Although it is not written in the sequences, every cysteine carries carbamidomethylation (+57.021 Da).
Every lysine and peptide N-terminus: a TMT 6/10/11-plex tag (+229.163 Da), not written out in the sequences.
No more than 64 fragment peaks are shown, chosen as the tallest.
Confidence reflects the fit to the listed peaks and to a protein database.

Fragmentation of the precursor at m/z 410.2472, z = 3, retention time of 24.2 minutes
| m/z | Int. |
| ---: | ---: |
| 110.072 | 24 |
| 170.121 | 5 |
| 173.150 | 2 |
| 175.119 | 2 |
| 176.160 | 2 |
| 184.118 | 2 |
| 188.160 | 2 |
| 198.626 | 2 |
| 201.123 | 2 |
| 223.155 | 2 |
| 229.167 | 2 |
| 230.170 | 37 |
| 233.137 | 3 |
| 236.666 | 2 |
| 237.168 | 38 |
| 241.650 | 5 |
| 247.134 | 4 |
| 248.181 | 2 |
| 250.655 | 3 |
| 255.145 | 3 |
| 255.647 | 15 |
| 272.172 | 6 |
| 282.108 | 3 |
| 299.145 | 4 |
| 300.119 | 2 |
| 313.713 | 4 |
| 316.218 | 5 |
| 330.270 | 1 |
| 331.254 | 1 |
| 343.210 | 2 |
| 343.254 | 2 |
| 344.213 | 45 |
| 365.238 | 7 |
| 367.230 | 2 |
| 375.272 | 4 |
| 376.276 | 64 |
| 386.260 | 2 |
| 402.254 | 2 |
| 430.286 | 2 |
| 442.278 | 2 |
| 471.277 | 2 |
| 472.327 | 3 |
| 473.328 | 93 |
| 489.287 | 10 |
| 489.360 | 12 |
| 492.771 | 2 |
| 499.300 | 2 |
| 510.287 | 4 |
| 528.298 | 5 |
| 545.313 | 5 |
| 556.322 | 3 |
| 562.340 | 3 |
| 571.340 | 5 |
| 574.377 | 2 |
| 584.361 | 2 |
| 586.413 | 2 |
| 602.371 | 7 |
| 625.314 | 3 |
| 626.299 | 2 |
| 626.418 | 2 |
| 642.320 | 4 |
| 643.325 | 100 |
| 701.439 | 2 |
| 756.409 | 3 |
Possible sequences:
* NPSDLPK: 95%
Mods: only the fixed ones
Explained intensity: 68%
Order taken from the database: P2-S3
Ion assignments: [(230.17, "cleaved tag"), (237.17, "y2(2+)"), (282.11, "int. PSD-H2O"), (300.12, "int. PSD"), (316.22, "a1"), (344.21, "b1"), (376.28, "y1"), (473.33, "y2"), (510.29, "b3-H2O"), (528.30, "b3"), (586.41, "y3"), (625.31, "b4-H2O"), (626.30, "b4-NH3"), (643.33, "b4"), (701.44, "y4"), (756.41, "b5")]

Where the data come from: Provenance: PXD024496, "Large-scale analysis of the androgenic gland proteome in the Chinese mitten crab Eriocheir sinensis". Organism(s): Eriocheir sinensis. Conditions of this sample: material: androgenic gland. The protein sample was treated with trypsin for digestion. Mass spectrometer: Q Exactive HF. Fragmentation method: HCD.